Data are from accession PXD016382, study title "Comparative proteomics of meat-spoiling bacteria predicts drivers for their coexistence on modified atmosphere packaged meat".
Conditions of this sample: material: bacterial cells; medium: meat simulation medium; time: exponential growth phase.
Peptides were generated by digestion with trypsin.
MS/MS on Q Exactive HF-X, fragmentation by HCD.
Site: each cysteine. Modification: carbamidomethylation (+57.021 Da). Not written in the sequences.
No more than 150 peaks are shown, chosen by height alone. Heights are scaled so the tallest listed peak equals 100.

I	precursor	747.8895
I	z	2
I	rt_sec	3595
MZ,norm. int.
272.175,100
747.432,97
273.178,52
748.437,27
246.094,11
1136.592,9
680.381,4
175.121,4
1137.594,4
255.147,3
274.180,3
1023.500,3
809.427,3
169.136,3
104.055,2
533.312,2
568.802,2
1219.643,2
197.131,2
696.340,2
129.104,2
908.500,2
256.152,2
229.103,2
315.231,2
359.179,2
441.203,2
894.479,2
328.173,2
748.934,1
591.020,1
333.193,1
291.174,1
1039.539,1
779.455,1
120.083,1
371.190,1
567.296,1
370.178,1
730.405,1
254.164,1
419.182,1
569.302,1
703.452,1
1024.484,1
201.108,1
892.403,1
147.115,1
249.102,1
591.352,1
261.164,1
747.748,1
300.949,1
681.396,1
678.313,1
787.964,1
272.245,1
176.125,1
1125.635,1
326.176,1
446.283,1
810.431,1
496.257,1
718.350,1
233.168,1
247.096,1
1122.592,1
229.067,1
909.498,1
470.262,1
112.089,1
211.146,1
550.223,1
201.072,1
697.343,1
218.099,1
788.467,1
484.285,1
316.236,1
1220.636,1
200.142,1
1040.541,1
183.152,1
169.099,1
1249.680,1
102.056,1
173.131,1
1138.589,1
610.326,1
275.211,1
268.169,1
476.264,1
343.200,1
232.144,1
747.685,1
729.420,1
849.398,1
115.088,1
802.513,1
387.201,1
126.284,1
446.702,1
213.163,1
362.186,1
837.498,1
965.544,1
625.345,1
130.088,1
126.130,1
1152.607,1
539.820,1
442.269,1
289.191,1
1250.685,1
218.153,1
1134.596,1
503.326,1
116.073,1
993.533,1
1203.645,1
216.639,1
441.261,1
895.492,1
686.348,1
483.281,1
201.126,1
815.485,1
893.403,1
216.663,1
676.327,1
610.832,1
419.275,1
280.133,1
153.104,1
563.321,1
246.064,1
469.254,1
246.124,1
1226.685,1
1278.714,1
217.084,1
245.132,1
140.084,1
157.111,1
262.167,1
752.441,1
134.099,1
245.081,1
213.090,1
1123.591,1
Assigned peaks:
y_1	175.121
y_3	333.193
y_4	496.257
y_5	567.296
y_6	696.340
y_7	809.427
y_8	908.500
y_9	1039.539
y_10	1136.592
y_10++	568.802
y_11	1249.680
y_11++	625.345
b_2	246.094
b_3	359.179
b_6	686.348
y_1-H2O	157.111
b_2-NH3	229.067
a_2	218.099
int(PMV)	328.173
int(LPMV)	441.261
Imm-E	102.056
Imm-M	104.055
Imm-R-NH3	112.089
y_1 iso1	176.125
b_2 iso1	247.096
y_10++ iso1	569.302
y_6 iso1	697.343
y_7 iso1	810.431
y_8 iso1	909.498
y_9 iso1	1040.541
y_10 iso1	1137.594
y_10 iso2	1138.589
y_11 iso1	1250.685
Possible sequences:
1. MNLPMVIEAYASR: 99%
Modified residues: none | Calculated mass: 1493.7371 Da | Precursor error: +18.3 ppm | Backbone bonds with an ion: 10 of 12 | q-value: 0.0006 | Observed mass: 1493.764 Da